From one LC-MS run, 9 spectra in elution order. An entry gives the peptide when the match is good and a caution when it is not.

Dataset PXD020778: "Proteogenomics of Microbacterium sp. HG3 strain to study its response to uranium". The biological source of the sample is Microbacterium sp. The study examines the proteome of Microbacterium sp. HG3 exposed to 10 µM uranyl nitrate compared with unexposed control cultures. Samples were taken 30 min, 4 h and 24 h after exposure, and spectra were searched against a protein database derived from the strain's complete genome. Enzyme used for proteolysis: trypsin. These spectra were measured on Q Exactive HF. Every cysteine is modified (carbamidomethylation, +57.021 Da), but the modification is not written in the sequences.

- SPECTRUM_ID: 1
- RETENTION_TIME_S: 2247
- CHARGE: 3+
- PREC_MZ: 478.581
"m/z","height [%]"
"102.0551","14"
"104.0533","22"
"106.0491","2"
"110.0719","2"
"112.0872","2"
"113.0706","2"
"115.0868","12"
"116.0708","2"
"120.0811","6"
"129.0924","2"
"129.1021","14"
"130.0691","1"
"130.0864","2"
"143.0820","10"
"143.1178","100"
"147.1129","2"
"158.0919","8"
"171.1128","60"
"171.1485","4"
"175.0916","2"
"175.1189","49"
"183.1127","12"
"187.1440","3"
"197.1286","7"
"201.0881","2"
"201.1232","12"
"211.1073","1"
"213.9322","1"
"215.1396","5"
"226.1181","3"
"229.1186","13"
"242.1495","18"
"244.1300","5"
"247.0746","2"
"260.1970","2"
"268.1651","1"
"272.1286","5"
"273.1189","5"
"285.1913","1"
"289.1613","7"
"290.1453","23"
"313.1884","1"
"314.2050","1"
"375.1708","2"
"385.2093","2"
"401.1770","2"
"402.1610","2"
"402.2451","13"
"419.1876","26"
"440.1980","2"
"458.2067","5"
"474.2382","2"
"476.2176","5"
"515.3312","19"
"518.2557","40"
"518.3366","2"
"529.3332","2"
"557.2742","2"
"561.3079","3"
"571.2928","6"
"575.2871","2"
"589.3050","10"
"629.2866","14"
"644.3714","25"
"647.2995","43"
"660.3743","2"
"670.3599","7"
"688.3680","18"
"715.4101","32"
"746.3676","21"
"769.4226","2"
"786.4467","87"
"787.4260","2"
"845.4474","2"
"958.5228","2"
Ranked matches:
1. MDKTIVVEVEDR | 0.99
Modifications: none
Calculated monoisotopic mass: 1432.7232 Da
Backbone bonds with an ion: 10 of 11
Measured neutral mass: 1432.721 Da
Fragment ions: immonium E 102.0551, immonium M 104.0533, immonium R-NH3 112.0872, y1-NH3 158.0919, y1 175.1189, b2 247.0746, y2-NH3 273.1189, y2 290.1453, TIV internal 314.2050, b3 375.1708, y3-H2O 401.1770, y3-NH3 402.1610, y3 419.1876, b4-H2O 458.2067, b4 476.2176, y4 518.2557, a5 561.3079, b5-H2O 571.2928, b5 589.3050, y5-H2O 629.2866, y5 647.2995, a6 660.3743, b6-H2O 670.3599, b6 688.3680, y6 746.3676, b7-H2O 769.4226, y8 958.5228
Probably mixed in: AVAAELLNR (2+, m/z 478.78): b2 171.1128, b3 242.1495, y2 289.1613, b4 313.1884, y3 402.2451, y4 515.3312, y5 644.3714, y6 715.4101, y7 786.4467

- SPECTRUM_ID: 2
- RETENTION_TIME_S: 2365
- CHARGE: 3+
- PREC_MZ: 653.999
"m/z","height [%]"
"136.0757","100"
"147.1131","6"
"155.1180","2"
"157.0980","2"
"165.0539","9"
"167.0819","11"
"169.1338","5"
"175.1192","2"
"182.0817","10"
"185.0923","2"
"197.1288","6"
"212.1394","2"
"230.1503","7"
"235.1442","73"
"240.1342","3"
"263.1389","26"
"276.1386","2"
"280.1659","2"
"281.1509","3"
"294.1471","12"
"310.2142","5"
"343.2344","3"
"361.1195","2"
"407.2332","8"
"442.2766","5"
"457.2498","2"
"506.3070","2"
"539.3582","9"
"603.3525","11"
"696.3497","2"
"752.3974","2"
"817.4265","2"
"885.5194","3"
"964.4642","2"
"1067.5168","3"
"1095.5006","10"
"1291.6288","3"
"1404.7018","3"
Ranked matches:
1. YVMNDVDRHGGIPVIM[Oxidation]K | 0.45
2. YVMNDVDRHGGIPVLM[Oxidation]K | 0.45
Mass alone cannot separate the I and L versions.
Measured neutral mass: 1958.975 Da
Fragment ions (best match): immonium Y 136.0757, y1 147.1131, PV-CO internal 169.1338, PV internal 197.1288, y2-CH4SO 230.1503, a2 235.1442, b2 263.1389, y2-H2O 276.1386, y2 294.1471, IPV internal 310.2142, y3-CH4SO 343.2344, MND internal 361.1195, y3 407.2332, PVIM[Oxidation] internal 457.2498, y4 506.3070, y5-CH4SO 539.3582, y5 603.3525

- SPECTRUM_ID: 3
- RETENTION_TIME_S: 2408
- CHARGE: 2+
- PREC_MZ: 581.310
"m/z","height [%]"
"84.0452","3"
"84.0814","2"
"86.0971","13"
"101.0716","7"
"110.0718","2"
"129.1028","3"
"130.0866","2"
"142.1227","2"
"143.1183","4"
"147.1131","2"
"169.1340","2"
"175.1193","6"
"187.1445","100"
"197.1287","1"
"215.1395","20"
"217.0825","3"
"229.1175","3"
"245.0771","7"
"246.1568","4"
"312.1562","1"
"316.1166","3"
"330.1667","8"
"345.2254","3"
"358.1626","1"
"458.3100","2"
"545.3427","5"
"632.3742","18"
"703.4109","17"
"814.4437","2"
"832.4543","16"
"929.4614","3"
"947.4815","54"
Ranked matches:
1. TLDEASSLVAR | 0.99
Modifications: none
Calculated monoisotopic mass: 1160.6037 Da
Backbone bonds with an ion: 9 of 10
Measured neutral mass: 1160.605 Da
Fragment ions: immonium E-H2O 84.0452, immonium L/I 86.0971, y1 175.1193, a2 187.1445, b2-H2O 197.1287, b2 215.1395, DE-CO internal 217.0825, LD internal 229.1175, DE internal 245.0771, y2 246.1568, b3-H2O 312.1562, DEA internal 316.1166, b3 330.1667, y3 345.2254, LDE internal 358.1626, y4 458.3100, y5 545.3427, y6 632.3742, y7 703.4109, y8-H2O 814.4437, y8 832.4543, y9 947.4815

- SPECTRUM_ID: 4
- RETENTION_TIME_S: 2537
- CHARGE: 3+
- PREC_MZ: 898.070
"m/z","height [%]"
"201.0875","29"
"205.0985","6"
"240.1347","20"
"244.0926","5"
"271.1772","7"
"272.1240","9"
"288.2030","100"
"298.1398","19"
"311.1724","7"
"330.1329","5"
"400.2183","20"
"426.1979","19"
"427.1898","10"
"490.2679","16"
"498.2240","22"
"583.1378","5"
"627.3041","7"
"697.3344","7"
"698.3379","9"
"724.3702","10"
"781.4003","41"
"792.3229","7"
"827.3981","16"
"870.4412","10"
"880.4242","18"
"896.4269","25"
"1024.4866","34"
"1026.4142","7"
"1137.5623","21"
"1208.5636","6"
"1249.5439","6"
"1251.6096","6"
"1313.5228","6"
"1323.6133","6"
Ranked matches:
1. GFMM[Oxidation]TAHAYTADQNLQDGPHSDLR | 0.55
2. GFM[Oxidation]MTAHAYTADQNLQDGPHSDLR | 0.45
The peaks do not settle the modification site.
Measured neutral mass: 2691.188 Da
Fragment ions (best match): b2 205.0985, DQ internal 244.0926, y2-NH3 271.1772, y2 288.2030, y4 490.2679, y6 724.3702, y7 781.4003, b7 792.3229, y8 896.4269, y9 1024.4866, b9 1026.4142, y10 1137.5623, y11 1251.6096, b12 1313.5228

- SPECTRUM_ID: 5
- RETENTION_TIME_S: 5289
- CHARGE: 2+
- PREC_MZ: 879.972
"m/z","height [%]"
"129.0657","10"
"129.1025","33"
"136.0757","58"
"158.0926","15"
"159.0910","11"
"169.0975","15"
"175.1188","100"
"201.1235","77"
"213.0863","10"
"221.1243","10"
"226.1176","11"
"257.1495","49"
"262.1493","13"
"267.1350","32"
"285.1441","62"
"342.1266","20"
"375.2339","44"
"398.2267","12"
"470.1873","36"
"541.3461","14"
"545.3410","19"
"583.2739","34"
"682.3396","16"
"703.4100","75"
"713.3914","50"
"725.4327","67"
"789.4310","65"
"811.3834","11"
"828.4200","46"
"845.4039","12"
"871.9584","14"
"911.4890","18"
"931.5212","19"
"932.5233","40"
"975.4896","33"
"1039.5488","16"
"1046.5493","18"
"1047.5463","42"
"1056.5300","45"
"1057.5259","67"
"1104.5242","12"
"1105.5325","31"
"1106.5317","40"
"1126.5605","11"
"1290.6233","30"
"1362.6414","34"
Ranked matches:
1. RAGLSIDDLDSLLNTR | 0.90
Modifications: none
Calculated monoisotopic mass: 1757.9272 Da
Backbone bonds with an ion: 4 of 15
Measured neutral mass: 1757.929 Da
Fragment ions: y1-NH3 158.0926, y1 175.1188, y6 703.4100, b7 713.3914, b8 828.4200, y8 931.5212, y9 1046.5493, b10 1056.5300
Probably mixed in: DLPDEQIVYMSTGSQGEPM[Oxidation]AVLSR (3+, m/z 880.41): y2 262.1493, y3 375.2339, y5 545.3410, y7 789.4310, b7 811.3834, y9 975.4896

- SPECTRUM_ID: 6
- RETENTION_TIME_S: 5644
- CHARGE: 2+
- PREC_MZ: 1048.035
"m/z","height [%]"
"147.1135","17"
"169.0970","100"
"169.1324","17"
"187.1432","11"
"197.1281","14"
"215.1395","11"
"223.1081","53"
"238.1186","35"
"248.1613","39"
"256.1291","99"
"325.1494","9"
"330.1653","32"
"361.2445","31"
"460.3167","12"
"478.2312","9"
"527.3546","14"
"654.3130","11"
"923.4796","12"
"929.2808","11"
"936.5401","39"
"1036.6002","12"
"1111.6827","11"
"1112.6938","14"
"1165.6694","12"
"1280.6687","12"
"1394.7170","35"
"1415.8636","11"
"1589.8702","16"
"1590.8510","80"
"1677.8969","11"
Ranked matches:
1. SYPASPVNDEVFTDIVLTK | 0.90
Modifications: none
Calculated monoisotopic mass: 2094.0521 Da
Backbone bonds with an ion: 6 of 18
Measured neutral mass: 2094.055 Da
Fragment ions: y1 147.1135, a2 223.1081, PAS-H2O internal 238.1186, y2 248.1613, PAS internal 256.1291, TDI internal 330.1653, y3 361.2445, y4 460.3167, PVNDEV internal 654.3130, y8 936.5401, y14 1589.8702

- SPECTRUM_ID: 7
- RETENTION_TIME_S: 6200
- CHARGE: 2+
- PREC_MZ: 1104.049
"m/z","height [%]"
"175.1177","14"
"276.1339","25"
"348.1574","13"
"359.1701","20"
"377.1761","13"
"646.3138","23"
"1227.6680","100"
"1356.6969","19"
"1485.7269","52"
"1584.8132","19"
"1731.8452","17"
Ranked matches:
1. FQTVM[Oxidation]VEEPDVEDAISILR | 0.90
Modifications: oxidation on M5
Calculated monoisotopic mass: 2206.0828 Da
Backbone bonds with an ion: 8 of 18
Measured neutral mass: 2206.083 Da
Fragment ions: y1 175.1177, b2 276.1339, TVM[Oxidation] internal 348.1574, b3-H2O 359.1701, b3 377.1761, y11 1227.6680, y12 1356.6969, y13 1485.7269, y14 1584.8132, y15 1731.8452

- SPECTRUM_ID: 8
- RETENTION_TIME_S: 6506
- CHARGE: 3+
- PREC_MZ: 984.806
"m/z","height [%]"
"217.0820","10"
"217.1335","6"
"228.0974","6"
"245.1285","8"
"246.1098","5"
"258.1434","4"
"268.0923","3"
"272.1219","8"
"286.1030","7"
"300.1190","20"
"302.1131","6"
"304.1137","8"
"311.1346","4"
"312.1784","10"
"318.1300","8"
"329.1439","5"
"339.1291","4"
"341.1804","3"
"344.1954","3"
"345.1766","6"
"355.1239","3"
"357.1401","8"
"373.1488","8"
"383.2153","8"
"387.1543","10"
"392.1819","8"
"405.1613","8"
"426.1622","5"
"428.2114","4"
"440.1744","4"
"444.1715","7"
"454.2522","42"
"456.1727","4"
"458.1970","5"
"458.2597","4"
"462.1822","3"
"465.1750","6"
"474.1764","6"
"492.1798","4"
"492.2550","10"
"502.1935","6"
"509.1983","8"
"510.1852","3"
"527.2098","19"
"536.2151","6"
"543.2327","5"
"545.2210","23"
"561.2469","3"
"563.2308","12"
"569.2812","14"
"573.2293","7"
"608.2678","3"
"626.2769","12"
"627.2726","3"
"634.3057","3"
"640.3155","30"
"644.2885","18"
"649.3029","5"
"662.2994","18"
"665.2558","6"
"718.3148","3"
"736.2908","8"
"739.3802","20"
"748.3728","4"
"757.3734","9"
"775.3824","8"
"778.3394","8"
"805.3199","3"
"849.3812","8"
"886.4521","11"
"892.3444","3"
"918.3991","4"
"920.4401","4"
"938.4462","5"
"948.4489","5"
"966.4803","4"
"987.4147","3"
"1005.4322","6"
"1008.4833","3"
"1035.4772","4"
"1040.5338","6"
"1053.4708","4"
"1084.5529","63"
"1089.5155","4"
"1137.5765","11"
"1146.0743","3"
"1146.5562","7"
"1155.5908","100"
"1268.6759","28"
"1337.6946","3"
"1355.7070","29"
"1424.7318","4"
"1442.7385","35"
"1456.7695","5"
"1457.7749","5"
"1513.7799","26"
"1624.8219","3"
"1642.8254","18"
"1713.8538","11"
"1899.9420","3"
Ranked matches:
1. TSESSAVLYDWAEASSIATPFVADAAHR | 0.99
Modifications: none
Calculated monoisotopic mass: 2951.3937 Da
Backbone bonds with an ion: 23 of 27
Measured neutral mass: 2951.396 Da
Fragment ions: SE internal 217.0820, PF-CO internal 217.1335, SSA-H2O internal 228.0974, PF internal 245.1285, SSA internal 246.1098, SAV internal 258.1434, AEA internal 272.1219, SES-H2O internal 286.1030, b3-H2O 300.1190, DW internal 302.1131, SES internal 304.1137, y2 312.1784, b3 318.1300, ADAA internal 329.1439, PFV internal 344.1954, SSAV internal 345.1766, DWA internal 373.1488, y3 383.2153, b4-H2O 387.1543, LYD internal 392.1819, b4 405.1613, y4 454.2522, YDW internal 465.1750, y9^2 492.2550, DWAE internal 502.1935, YDWA internal 536.2151, b6-H2O 545.2210, b6 563.2308, y5 569.2812, a7 634.3057, y6 640.3155, b7-H2O 644.2885, b7 662.2994, y7 739.3802, b8-H2O 757.3734, b8 775.3824, y8 886.4521, b9-H2O 920.4401, b9 938.4462, y9-NH3 966.4803, b10 1053.4708, y10 1084.5529, y20^2 1089.5155, y11-H2O 1137.5765, y11 1155.5908, y12 1268.6759, y13-H2O 1337.6946, y13 1355.7070, y14-H2O 1424.7318, y14 1442.7385, y15 1513.7799, y16-H2O 1624.8219, y16 1642.8254, y17 1713.8538, y18 1899.9420

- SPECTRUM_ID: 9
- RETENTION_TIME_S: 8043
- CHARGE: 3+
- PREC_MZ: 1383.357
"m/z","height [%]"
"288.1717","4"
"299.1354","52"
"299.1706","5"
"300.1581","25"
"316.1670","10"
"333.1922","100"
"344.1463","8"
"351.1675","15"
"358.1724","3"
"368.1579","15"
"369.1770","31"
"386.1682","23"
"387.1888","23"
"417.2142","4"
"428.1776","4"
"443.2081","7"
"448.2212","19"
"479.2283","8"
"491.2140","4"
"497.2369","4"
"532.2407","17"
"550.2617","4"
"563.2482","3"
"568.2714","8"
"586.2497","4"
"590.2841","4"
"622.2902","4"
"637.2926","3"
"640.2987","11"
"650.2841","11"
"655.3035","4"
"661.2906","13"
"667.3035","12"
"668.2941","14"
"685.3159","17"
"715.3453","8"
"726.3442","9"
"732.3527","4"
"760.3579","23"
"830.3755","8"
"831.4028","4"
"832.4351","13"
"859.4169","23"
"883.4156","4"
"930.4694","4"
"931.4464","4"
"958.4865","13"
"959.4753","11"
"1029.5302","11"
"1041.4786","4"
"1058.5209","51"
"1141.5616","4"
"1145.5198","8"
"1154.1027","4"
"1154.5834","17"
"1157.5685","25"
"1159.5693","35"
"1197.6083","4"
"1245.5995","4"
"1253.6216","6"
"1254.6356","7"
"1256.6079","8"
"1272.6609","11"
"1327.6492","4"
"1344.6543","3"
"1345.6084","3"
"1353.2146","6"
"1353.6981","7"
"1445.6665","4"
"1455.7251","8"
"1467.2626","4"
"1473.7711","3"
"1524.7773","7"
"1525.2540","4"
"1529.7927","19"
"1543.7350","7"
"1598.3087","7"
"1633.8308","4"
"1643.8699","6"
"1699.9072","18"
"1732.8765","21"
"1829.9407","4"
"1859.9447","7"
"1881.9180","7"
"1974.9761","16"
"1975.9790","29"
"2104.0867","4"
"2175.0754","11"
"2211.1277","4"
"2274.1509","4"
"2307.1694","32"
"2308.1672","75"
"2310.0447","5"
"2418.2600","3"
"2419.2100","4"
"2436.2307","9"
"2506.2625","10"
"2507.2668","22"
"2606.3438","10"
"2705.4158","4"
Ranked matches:
1. EAVSPSNPTAFDEVVVAQPSFFEGLGSLLTPERLDDWK | 0.90
Modifications: none
Calculated monoisotopic mass: 4147.0426 Da
Backbone bonds with an ion: 17 of 37
Measured neutral mass: 4147.049 Da
Fragment ions: PSN internal 299.1354, VAQ internal 299.1706, b3 300.1581, y2-NH3 316.1670, y2 333.1922, DEV internal 344.1463, b4-H2O 369.1770, SPSN internal 386.1682, b4 387.1888, PTAF internal 417.2142, y3 448.2212, PSFF internal 479.2283, FDEV internal 491.2140, PSNPT internal 497.2369, PTAFD internal 532.2407, y4 563.2482, PSNPTA internal 568.2714, b7-H2O 667.3035, b7-NH3 668.2941, b7 685.3159, PERLDD internal 726.3442, y6 832.4351, b9 883.4156, y8 1058.5209, y9-H2O 1141.5616, y20^2 1154.1027, y9 1159.5693, y22^2 1253.6216, y10-H2O 1254.6356, y10 1272.6609, b13 1345.6084, y12-NH3 1455.7251, y13 1529.7927, b15 1543.7350, y15 1699.9072, y20 2307.1694, y20 M+1 2308.1672, y22 2506.2625, y22 M+1 2507.2668